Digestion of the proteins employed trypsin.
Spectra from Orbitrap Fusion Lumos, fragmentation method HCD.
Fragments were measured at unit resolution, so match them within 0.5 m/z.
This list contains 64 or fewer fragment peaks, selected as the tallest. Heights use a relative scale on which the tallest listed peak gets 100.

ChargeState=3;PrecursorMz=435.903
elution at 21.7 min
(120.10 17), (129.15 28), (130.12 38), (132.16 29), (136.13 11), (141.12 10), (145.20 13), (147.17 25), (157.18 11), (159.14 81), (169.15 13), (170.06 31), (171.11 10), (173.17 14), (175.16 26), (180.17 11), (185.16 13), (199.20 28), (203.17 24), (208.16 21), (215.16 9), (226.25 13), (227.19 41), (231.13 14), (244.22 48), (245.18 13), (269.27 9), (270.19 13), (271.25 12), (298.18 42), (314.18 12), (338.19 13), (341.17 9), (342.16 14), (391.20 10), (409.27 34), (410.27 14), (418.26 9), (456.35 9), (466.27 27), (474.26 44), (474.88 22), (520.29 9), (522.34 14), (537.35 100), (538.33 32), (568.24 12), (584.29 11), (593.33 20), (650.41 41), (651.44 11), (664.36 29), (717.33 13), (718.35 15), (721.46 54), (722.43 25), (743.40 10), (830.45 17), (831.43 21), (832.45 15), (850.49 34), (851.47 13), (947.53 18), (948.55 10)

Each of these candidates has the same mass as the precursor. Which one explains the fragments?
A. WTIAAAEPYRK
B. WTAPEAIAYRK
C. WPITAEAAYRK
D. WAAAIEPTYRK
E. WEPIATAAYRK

Selected: B, WTAPEAIAYRK. Number of matched b and y ions: 3 for A, 10 for B, 4 for C, 3 for D and 5 for E.

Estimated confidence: 99%
Peak assignments: 129.15 is y1-H2O | 130.12 is y1-NH3 | 136.13 is immonium Y | 147.17 is y1 | 159.14 is immonium W | 269.27 is y4²⁺ | 270.19 is b2-H2O | 341.17 is b3-H2O | 456.35 is b4 | 466.27 is y3 | 474.26 is y8²⁺ | 520.29 is y4-NH3 | 537.35 is y4 | 538.33 is y4 M+1 | 650.41 is y5 | 651.44 is y5 M+1 | 721.46 is y6 | 722.43 is y6 M+1 | 850.49 is y7 | 851.47 is y7 M+1 | 947.53 is y8 | 948.55 is y8 M+1